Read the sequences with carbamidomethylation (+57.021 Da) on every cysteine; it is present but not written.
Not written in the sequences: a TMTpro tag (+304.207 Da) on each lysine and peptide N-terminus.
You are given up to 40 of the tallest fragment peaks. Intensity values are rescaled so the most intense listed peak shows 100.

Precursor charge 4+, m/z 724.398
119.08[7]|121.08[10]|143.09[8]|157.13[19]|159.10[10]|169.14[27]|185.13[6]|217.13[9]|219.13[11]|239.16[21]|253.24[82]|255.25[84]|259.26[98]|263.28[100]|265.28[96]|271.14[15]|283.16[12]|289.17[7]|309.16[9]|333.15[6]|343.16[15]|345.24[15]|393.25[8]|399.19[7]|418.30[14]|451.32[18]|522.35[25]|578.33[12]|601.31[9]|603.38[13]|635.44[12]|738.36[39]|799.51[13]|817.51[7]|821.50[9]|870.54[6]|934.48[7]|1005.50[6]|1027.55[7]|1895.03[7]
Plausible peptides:
1. LCCPVALAQDVTQALEDALAK, probability 0.90
Mods: only the fixed ones
Elemental formula: C113[13C]14H214N28[15N]4O39S2
Calculated monoisotopic mass: 2893.5538 Da
Cleavages seen: 9 of 20
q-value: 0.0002
Neutral mass: 2893.563 Da
Interpreted peaks: {"418.30": "b1", "451.32": "y1", "522.35": "y2", "578.33": "b2", "635.44": "y3", "738.36": "b3", "821.50": "y5", "934.48": "b5", "1005.50": "b6"}

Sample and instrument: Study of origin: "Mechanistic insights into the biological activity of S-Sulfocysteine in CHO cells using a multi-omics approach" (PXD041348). The sample was sourced from Cricetulus griseus. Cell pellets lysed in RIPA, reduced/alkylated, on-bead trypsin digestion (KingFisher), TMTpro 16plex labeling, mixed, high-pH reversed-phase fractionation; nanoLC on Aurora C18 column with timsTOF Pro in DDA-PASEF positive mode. Recorded for this sample: run type: fraction series; strain: CHO-K1 GS; material: cells; extract: tryptic peptides, high pH reversed-phase fraction; fraction: fraction 3. Digestion: trypsin. The data come from timsTOF Pro.